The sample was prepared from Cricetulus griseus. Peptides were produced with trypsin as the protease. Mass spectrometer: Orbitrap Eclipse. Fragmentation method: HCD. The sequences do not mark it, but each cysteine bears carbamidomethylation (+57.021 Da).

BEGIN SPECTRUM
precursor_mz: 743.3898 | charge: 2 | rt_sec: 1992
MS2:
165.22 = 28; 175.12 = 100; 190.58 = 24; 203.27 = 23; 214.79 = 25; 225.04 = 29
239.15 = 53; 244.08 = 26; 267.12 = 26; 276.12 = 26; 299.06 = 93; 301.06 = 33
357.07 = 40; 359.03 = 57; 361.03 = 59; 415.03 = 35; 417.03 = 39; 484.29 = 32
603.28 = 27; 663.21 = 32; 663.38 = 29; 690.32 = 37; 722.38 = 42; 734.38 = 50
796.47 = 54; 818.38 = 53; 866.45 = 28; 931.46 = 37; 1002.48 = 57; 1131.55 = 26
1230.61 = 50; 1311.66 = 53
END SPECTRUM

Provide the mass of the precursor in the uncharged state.
By the relation M = (m/z − 1.00728) × 2, M is 1484.765 Da.

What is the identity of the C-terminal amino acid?
R = arginine.

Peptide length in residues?
Peptide length = 14 residues.

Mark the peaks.
175.12 [y1 +R], 603.28 [y6], 690.32 [y7 +S], 818.38 [y8 +Q], 931.46 [y9 +L], 1002.48 [y10 +A], 1131.55 [y11 +E], 1230.61 [y12 +V], 484.29 [b4], 796.47 [b7 +ALQ], 1311.66 [b13], 239.15 [b2-NH3], 734.38 [prec-H2O++]

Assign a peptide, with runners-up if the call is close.
VRVEALQSGGGQER (99%)

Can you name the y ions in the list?
y1, y6, y7, y8, y9, y10, y11 and y12.